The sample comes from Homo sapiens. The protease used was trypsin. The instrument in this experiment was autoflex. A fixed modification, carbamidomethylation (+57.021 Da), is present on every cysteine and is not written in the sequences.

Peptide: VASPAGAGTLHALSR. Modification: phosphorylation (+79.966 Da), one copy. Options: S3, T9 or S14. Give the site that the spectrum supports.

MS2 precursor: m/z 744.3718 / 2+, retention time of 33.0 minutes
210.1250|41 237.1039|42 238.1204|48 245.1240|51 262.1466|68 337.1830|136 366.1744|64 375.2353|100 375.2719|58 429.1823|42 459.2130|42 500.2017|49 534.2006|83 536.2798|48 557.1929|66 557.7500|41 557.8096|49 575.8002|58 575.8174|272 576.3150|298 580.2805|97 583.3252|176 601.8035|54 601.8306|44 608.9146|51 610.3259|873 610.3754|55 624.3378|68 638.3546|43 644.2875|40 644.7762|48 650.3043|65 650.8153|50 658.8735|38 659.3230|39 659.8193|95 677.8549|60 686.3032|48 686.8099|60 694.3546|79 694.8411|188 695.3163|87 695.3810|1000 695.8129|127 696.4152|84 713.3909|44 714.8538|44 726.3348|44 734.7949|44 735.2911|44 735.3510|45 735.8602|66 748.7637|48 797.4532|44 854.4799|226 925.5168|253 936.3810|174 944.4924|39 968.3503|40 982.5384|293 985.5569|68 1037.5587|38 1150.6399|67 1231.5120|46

When tested against y12++ at 575.8174, y9 at 925.5168 and y10 at 982.5384, the placement at S3 holds and the placement at T9 does not. Agreement with y12++ at 575.8174, y9 at 925.5168 and y10 at 982.5384 is found for S3 but not for S14. The answer is S3, corresponding to VAS(+79.97)PAGAGTLHALSR.

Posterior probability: 99%
Explained peaks:
- y2, 262.15
- y3, 375.24
- y5, 583.33
- y6, 696.42
- y7, 797.45
- y8, 854.48
- y9, 925.52
- y10, 982.54
- y12, 1150.64
- y12++, 575.82
- y13++, 659.32
- y14++, 694.84
- y2-NH3, 245.12
- y13-H3PO4++, 610.33
- y13-H2O++, 650.30
- y13-NH3++, 650.82
- b4-H3PO4, 337.18
- b7-H3PO4, 536.28
- b9-H3PO4, 694.35
- b11-H3PO4, 944.49
- precursor-H3PO4++, 695.38
- precursor-NH3++, 735.86
- y12++ isotope, 576.32